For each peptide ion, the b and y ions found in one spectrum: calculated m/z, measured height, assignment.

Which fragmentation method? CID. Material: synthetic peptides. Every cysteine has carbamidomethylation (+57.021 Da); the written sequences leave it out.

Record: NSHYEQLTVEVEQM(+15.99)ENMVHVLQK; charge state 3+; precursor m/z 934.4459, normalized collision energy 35
275.171,33[y2] 339.141,124[b3] 380.156,3[b6(2+)]
388.255,282[y3] 427.749,24[y7(2+)] 436.698,5[b7(2+)]
484.771,78[y8(2+)] 487.222,287[b8(2+)] 487.324,287[y4]
502.204,117[b4] 536.757,6[b9(2+)] 549.292,45[y9(2+)]
601.278,135[b10(2+)] 624.383,701[y5] 631.247,165[b5]
650.812,21[b11(2+)] 686.839,56[y11(2+)] 715.333,43[b12(2+)]
723.451,322[y6] 751.361,168[y12(2+)] 759.306,168[b6]
779.363,34[b13(2+)] 854.492,222[y7] 865.416,283[y14(2+)]
872.390,413[b7] 914.950,129[y15(2+)] 917.402,550[b15(2+)]
965.474,404[y16(2+)] 968.535,202[y8] 973.437,133[b8]
974.423,121[b16(2+)] 1022.016,318[y17(2+)] 1039.943,104[b17(2+)]
1072.506,198[b9] 1086.045,289[y18(2+)] 1097.577,278[y9]
1150.567,1000[y19(2+)] 1158.007,463[b19(2+)] 1201.548,284[b10]
1244.613,250[y10] 1264.083,440[b21(2+)] 1300.617,337[b11]
1300.628,337[y21(2+)] 1344.144,23[y22(2+)] 1372.671,108[y11]
1429.659,116[b12] 1501.714,126[y12] 1557.718,47[b13]
1600.782,41[y13] 1704.753,18[b14] 1729.825,39[y14]
1828.893,12[y15] 1833.796,34[b15] 1929.941,3[y16]

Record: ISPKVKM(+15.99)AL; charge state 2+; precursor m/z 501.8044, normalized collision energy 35
201.123,71[b2] 203.139,8[y2] 239.638,2[y4(2+)]
263.173,1[b5(2+)] 289.173,1[y5(2+)] 298.176,3[b3]
327.221,4[b6(2+)] 350.174,18[y3] 353.220,13[y6(2+)]
400.739,14[b7(2+)] 401.746,1000[y7(2+)] 426.271,10[b4]
436.257,119[b8(2+)] 445.262,212[y8(2+)] 478.269,38[y4]
525.340,17[b5] 577.338,35[y5] 653.434,26[b6]
705.433,9[y6] 800.470,6[b7] 802.486,202[y7]
871.507,7[b8] 889.518,12[y8]

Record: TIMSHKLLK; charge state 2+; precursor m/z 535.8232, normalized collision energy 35
215.139,243[b2] 251.192,7[y4(2+)] 260.197,86[y2]
319.721,27[y5(2+)] 346.180,37[b3] 349.686,8[b6(2+)]
363.237,26[y6(2+)] 373.281,75[y3] 406.228,24[b7(2+)]
428.757,700[y7(2+)] 433.212,42[b4] 462.770,60[b8(2+)]
485.299,85[y8(2+)] 501.376,82[y4] 570.270,56[b5]
638.435,151[y5] 698.365,117[b6] 725.467,423[y6]
811.449,136[b7] 856.507,1000[y7] 924.534,410[b8]
969.591,2[y8]

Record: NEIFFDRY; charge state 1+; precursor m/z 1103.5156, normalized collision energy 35
338.182,322[y2] 357.177,76[b3] 453.209,20[y3]
504.245,38[b4] 600.278,29[y4] 651.314,29[b5]
747.346,71[y5] 766.341,14[b6] 860.430,1000[y6]
922.442,297[b7] 989.473,43[y7]

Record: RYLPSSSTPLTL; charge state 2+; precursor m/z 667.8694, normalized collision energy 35
233.150,96[y2] 320.172,25[b2] 346.234,3[y3]
433.256,608[b3] 443.286,503[y4] 446.730,6[b8(2+)]
495.256,23[b9(2+)] 530.309,18[b4] 544.334,89[y5]
551.798,78[b10(2+)] 602.322,1000[b11(2+)] 617.341,39[b5]
631.366,60[y6] 704.373,67[b6] 718.398,25[y7]
791.405,70[b7] 805.430,9[y8] 892.452,749[b8]
902.483,518[y9] 989.505,4[b9] 1015.567,10[y10]
1102.589,208[b10] 1178.630,1[y11] 1203.637,15[b11]

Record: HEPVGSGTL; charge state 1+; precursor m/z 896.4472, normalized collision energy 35
267.109,15[b2] 290.171,1[y3] 364.162,2[b3]
377.203,3[y4] 434.225,52[y5] 463.230,64[b4]
520.251,24[b5] 533.293,14[y6] 607.283,30[b6]
630.346,1000[y7] 664.305,45[b7] 759.388,51[y8]
765.353,88[b8]

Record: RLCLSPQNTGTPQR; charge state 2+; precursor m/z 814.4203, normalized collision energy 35
270.192,21[b2] 303.178,62[y2] 387.199,35[y7(2+)]
400.230,314[y3] 428.229,16[b7(2+)] 430.223,55[b3]
451.228,7[y8(2+)] 485.250,41[b8(2+)] 499.754,47[y9(2+)]
501.278,144[y4] 535.774,35[b9(2+)] 543.270,225[y10(2+)]
543.307,225[b4] 558.299,178[y5] 564.285,58[b10(2+)]
630.339,503[b5] 659.347,237[y6] 663.335,35[b12(2+)]
727.364,185[b13(2+)] 727.392,185[b6] 736.370,104[y13(2+)]
773.390,320[y7] 855.451,181[b7] 901.449,83[y8]
969.493,151[b8] 998.501,600[y9] 1070.541,227[b9]
1085.533,329[y10] 1127.563,238[b10] 1198.617,178[y11]
1228.610,1000[b11] 1325.663,10[b12] 1358.648,210[y12]
1453.722,396[b13] 1471.732,346[y13]

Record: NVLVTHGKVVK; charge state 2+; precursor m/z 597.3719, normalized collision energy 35
214.119,211[b2] 246.181,108[y2] 327.203,551[b3]
334.216,15[y6(2+)] 345.250,89[y3] 361.203,14[b7(2+)]
384.740,48[y7(2+)] 425.251,66[b8(2+)] 426.271,145[b4]
434.274,44[y8(2+)] 473.345,58[y4] 474.785,79[b9(2+)]
490.816,1000[y9(2+)] 524.319,164[b10(2+)] 527.319,70[b5]
530.366,243[y5] 540.350,151[y10(2+)] 664.378,102[b6]
667.425,323[y6] 721.399,144[b7] 768.473,888[y7]
849.494,191[b8] 867.541,662[y8] 948.562,94[b9]
980.625,543[y9] 1047.631,464[b10] 1079.693,2[y10]